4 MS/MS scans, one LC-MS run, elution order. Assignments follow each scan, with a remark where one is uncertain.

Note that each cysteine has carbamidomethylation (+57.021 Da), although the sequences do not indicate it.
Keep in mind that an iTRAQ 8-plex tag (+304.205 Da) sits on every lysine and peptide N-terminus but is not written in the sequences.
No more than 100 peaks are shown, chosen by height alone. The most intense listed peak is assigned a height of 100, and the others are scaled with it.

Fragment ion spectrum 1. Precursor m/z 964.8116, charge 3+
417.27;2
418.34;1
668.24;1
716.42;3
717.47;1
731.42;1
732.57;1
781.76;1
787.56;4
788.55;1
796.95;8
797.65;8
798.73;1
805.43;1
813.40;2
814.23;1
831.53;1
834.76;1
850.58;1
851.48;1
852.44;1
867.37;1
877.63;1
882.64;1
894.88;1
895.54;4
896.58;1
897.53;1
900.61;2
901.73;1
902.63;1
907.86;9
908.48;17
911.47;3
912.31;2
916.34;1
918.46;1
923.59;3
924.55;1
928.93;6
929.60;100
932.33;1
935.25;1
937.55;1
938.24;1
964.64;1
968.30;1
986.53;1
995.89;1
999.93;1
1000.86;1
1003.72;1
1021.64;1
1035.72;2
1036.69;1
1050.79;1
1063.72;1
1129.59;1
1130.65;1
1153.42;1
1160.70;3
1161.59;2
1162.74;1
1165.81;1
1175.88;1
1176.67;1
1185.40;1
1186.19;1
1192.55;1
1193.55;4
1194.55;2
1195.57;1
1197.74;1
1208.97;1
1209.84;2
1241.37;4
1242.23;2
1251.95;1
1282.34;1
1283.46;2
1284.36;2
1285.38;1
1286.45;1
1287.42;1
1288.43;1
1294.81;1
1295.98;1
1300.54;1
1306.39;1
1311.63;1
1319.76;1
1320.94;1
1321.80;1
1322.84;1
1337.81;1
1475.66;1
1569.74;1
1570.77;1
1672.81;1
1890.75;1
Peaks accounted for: y3 (417.27); y3 13C (418.34); y6 (716.42); y6 13C (717.47); y7 (787.56); y7 13C (788.55); y11 2+ (796.95); b5 (911.47); y10 (1160.70); y10 13C (1161.59)
Suggested sequence: SM[+31.9898]EQVCGGDKPYIAPSDLER (0.35); else anything else (0.65)

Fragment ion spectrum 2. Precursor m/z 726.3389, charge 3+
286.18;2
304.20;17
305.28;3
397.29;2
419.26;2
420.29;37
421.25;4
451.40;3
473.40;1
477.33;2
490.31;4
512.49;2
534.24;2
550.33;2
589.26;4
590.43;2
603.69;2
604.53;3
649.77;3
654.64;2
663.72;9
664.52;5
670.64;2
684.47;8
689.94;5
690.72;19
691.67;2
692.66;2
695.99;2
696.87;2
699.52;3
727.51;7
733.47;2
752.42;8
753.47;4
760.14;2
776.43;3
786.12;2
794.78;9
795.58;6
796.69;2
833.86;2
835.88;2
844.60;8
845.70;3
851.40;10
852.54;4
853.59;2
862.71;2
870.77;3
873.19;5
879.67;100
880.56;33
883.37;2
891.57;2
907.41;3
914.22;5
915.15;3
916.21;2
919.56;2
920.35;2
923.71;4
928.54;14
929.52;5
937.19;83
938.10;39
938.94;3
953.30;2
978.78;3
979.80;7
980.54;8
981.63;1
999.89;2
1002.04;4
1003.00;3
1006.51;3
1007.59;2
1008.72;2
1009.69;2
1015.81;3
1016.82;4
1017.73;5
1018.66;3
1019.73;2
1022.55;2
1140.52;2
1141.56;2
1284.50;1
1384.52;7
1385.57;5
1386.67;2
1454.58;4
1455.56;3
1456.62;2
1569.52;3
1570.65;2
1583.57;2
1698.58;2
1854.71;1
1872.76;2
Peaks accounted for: y2 (304.20); b1 (420.29); b1 13C (421.25); b2 (477.33); y4 (490.31); y5 (589.26); b8 2+ (663.72); y6 (752.42); y6 13C (753.47); b4-NH3 (776.43); b10 2+ (794.78); b11 2+ (844.60); b12 2+ (873.19); y14 2+ (879.67); b13-H2O 2+ (928.54); b13 2+ (937.19); y8 (980.54); y8 13C (981.63); b14 2+ (1002.04); y9 (1140.52); y11 (1384.52); y11 13C (1385.57)
Suggested sequence: N[+0.9840]GCRPFCEVYVGEER (0.95)
Formula: C85[13C]7H141N26[15N]O30S2 | Monoisotopic mass: 2175.9984 Da | Mass error: -1.6 ppm | Matched intensity: 53% | Backbone bonds with an ion: 12 of 14 | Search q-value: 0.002

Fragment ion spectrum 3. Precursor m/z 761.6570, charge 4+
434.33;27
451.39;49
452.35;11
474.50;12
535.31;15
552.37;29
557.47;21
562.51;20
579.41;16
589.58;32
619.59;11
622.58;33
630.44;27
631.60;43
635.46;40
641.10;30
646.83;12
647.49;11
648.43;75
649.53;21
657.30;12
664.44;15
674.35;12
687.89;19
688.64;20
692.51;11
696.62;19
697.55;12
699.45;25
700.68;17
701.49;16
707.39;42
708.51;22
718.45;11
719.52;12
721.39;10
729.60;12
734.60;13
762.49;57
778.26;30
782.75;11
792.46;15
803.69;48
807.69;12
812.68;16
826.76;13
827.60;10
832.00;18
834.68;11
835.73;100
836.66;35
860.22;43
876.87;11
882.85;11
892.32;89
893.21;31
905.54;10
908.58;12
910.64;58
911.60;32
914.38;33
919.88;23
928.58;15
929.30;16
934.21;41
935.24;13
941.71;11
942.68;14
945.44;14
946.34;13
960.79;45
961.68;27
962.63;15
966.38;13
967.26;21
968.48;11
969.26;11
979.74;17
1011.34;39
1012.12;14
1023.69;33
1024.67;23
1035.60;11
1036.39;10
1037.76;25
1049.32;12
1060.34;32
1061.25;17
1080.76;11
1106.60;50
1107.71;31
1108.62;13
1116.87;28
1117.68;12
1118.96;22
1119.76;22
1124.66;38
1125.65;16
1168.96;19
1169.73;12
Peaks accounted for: b1 (434.33); y1 (451.39); y1 13C (452.35); b2 (535.31); y2 (552.37); y7 2+ (589.58); b3-H2O (630.44); b8 2+ (631.60); b3 (648.43); b3 13C (649.53); y3 (699.45); y11 2+ (835.73); y12 2+ (892.32); y5-NH3 (908.58); b5 (910.64); b5 13C (911.60); b13 2+ (934.21); y13 2+ (960.79); y14 2+ (1011.34); b6 (1023.69); b6 13C (1024.67); b15 2+ (1060.34); b16 2+ (1116.87); b7 (1124.66); b7 13C (1125.65)
Suggested sequence: ETLVYLTHLDYVDTEIIM[+15.9949]TK, carrying a sodium ion in place of a proton (+21.982 Da) at an undetermined site (0.90)

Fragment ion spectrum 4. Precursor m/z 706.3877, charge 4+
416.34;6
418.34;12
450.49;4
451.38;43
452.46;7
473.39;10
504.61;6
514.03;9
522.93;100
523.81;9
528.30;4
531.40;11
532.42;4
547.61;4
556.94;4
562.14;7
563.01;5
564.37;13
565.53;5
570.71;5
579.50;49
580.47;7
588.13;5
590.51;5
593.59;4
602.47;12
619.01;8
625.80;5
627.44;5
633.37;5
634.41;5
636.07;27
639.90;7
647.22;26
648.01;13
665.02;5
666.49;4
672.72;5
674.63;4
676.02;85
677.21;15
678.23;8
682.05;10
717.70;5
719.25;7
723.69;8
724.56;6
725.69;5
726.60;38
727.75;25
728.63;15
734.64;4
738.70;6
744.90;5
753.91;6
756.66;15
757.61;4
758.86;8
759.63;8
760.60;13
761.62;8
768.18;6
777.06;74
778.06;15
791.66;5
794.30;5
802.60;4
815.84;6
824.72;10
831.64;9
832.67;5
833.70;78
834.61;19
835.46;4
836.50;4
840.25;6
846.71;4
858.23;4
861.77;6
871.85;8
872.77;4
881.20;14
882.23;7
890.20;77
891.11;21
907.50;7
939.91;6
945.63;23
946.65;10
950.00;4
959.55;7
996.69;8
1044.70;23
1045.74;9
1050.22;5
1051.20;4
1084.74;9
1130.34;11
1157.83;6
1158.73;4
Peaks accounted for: b1 (418.34); y1 (451.38); y1 13C (452.46); b8 2+ (522.93); b2 (531.40); b2 13C (532.42); y2 (564.37); y2 13C (565.53); b9 2+ (579.50); b3 (602.47); b10 2+ (636.07); y9 2+ (676.02); y10 2+ (726.60); b13-H2O 2+ (756.66); b5 (760.60); b5 13C (761.62); y11 2+ (777.06); b6 (831.64); b6 13C (832.67); y12 2+ (833.70); y13 2+ (890.20); b7 (945.63); b7 13C (946.65); y15 2+ (996.69); b8 (1044.70); b8 13C (1045.74); b19 2+ (1130.34); b9 (1157.83); b9 13C (1158.73)
Suggested sequence: ILATGANVILTTGGIDDM[+15.9949]CLK and a sodium ion in place of a proton (+21.982 Da), position not fixed by the fragments (0.90)

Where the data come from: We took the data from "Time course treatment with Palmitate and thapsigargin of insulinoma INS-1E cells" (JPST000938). Sample from Rattus rattus. Experimental condition: material: INS-1E insulinoma cells; strain: INS-1E. The digesting enzyme was trypsin. Note that the data were acquired on LTQ Orbitrap Velos with CID fragmentation. Expect fragment mass errors of up to 0.5 m/z.